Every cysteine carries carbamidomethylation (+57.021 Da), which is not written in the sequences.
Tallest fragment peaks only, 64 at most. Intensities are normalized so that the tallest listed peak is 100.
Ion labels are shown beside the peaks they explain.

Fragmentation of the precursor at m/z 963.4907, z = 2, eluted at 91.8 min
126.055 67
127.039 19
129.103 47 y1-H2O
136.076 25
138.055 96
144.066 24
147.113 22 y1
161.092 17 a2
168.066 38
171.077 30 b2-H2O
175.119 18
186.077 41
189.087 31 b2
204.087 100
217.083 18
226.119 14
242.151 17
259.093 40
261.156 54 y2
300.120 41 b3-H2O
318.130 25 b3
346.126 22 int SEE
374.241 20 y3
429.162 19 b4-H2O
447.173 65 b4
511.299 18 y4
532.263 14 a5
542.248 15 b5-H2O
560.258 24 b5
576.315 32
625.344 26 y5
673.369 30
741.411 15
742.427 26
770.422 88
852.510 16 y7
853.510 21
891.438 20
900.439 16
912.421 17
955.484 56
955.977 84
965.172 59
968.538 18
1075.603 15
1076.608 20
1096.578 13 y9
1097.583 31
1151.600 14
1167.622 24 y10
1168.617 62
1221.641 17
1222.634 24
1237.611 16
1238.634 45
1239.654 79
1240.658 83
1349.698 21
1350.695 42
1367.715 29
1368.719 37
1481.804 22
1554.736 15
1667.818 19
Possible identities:
  TSEELQAAEDKVNHLNK, probability 99%
Modified residues: none; Molecular formula: C80H132N24O31; Share of listed intensity explained: 25%; Measured neutral mass: 1924.967 Da; Stretches of unproven order: T1-S2, Q6-A7, E9-D10, K11-V12

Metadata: Species sampled: Bombyx mori. Silkworm proteins, HILIC-enriched and trypsin-digested in solution (or gel bands in-gel digested), run on an Ultimate 3000 nano-HPLC with PepMap precolumn and a Q Exactive HF by LC-MS/MS. The sample: extract: HILIC glycopeptide enrichment, trypsin in-solution digest. Protease for the digest: trypsin. Spectra were acquired by HCD fragmentation; the instrument was Q Exactive HF.